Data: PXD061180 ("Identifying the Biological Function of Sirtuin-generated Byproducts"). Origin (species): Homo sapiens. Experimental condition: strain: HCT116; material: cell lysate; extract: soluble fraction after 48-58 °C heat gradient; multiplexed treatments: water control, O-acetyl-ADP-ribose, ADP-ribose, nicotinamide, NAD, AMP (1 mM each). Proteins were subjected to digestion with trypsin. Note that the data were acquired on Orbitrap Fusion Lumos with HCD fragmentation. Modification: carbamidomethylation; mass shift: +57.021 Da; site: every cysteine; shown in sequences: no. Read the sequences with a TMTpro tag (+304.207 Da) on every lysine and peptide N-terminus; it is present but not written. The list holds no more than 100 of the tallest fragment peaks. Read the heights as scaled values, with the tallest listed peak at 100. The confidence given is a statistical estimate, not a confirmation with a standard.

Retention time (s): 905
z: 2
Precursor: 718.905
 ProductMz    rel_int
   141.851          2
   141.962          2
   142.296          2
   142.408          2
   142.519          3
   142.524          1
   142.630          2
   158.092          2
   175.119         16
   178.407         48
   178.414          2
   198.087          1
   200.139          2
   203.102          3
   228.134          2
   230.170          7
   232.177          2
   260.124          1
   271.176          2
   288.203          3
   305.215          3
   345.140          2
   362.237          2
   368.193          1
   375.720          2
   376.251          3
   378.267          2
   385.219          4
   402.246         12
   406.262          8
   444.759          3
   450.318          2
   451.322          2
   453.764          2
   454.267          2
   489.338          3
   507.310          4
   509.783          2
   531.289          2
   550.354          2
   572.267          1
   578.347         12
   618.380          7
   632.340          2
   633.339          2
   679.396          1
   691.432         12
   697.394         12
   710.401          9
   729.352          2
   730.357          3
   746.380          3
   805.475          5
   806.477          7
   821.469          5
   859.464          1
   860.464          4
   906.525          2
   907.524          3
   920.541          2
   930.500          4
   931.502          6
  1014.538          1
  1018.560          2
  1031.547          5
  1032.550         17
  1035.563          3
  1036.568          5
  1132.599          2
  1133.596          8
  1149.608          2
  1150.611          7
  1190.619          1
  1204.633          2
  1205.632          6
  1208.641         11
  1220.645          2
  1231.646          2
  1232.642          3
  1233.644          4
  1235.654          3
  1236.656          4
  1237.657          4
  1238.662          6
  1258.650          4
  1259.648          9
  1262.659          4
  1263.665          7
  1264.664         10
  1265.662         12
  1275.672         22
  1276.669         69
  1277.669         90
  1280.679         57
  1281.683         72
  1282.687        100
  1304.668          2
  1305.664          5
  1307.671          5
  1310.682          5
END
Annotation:
- 175.12: y1+
- 691.43: b4+
- 402.25: y3+
- 578.35: b3+
- 406.26: b1+
- 805.48: b5+
- 1031.55: y9+
- 385.22: y3-NH3+
- 507.31: b2+
- 930.50: y8+
- 305.22: cleaved tag
- 746.38: y6+
- 1035.56: b7+
- 288.20: y2+
- 729.35: y6-NH3+
- 632.34: y5+
- 378.27: a1+
- 1149.61: b8+
- 158.09: y1-NH3+
- 271.18: y2-NH3+
- 550.35: a3+
- 531.29: y4+
- 906.53: b6+
- 859.46: y7+
Call: TTAINTENIR
Estimated probability: 0.90
Modified residues: only the fixed ones
Elemental formula: C54[13C]7H106N16[15N]2O21
Calculated mass: 1435.7955 Da
Intensity explained: 13%
Measured neutral mass: 1435.795 Da
Order not shown by the fragments: none